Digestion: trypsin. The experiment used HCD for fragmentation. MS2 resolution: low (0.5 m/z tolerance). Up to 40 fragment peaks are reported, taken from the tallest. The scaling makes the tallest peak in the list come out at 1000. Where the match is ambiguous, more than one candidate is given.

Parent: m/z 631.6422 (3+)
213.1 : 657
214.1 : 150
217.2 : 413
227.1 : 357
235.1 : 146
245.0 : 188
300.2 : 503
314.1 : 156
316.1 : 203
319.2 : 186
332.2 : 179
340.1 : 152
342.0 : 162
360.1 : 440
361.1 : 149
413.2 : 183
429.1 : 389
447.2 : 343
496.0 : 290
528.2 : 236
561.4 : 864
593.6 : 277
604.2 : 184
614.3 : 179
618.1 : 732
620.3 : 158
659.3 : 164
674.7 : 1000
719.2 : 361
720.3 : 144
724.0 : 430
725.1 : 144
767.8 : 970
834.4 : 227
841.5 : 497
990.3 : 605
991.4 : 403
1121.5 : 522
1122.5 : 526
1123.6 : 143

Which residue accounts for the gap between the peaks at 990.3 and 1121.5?
Observed difference: 131.2. Matching residue: methionine (M). Residue mass: 131.0.

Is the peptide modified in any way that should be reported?
No, none to report.

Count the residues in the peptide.
Its length is 17 residues.

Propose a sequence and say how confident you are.
#1 DPFSVLIMGVDERDGDK (0.99)

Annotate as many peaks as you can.
y3 = 319.2 | y6 = 719.2 | y7 = 834.4 | y9 = 990.3 | y9^2 = 496.0 | y10 = 1121.5 | y10^2 = 561.4 | y11^2 = 618.1 | y12^2 = 674.7 | y13^2 = 724.0 | y14^2 = 767.8 | y16^3 = 593.6 | b2 = 213.1 | b3 = 360.1 | b4 = 447.2 | b6 = 659.3 | y2-17 = 245.0 | b4-18 = 429.1 | b5-18 = 528.2 | a3 = 332.2 | b3 isotope = 361.1 | y6 isotope = 720.3 | y9 isotope = 991.4

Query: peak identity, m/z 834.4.
At m/z 834.4 the ion is y7, which denotes the last 7 residues (DERDGDK), charge 1+.

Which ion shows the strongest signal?
mz=674.7; ion=y12^2; description=the last 12 residues (LIMGVDERDGDK), charge 2+